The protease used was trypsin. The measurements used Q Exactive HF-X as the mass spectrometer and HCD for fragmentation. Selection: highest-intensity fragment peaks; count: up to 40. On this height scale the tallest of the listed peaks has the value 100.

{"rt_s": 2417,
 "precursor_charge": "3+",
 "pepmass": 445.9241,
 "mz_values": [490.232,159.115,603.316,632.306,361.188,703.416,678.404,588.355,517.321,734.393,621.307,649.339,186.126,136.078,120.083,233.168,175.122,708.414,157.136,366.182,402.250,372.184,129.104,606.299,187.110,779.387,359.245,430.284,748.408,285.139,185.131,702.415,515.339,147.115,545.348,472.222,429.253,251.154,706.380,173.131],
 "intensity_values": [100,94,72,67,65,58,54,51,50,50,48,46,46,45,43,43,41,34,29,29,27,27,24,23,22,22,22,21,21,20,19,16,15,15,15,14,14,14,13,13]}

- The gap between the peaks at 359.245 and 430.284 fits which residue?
  The spacing comes out at 71.039. That corresponds to alanine (A), residue mass 71.037.

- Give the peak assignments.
  120.083 → b3-H2O 2+
136.078 → imm Y
175.122 → y1
186.126 → b2
359.245 → y3
429.253 → b5
430.284 → y4
517.321 → y5
588.355 → y6
649.339 → b7
748.408 → b8

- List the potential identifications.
  KGATAYGVASALAR
Match confidence: 0.99
Other candidates: none
Further peaks fit a co-eluting peptide: LHDPTGIIEGER/3 at m/z 446.24, with b2 251.154, y3 361.188, b3 366.182, y4 490.232, y5 603.316, b6 621.307, b7 734.393